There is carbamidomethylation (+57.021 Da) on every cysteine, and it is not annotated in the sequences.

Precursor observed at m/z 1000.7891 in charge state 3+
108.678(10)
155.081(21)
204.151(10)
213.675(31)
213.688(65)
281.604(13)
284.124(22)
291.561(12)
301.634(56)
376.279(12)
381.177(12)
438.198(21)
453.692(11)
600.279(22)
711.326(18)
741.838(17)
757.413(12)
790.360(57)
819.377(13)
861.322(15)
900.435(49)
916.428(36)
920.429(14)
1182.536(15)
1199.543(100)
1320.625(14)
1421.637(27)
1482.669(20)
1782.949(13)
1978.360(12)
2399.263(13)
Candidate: unassigned

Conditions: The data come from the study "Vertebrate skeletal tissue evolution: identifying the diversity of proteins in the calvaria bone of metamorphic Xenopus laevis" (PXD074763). The sample was prepared from Xenopus laevis. Sample details: material: calvaria bone (frontoparietal); time: stage NF60 (metamorphic tadpole). Digest: trypsin. For these measurements the instrument was Q Exactive HF-X and fragmentation was done by HCD.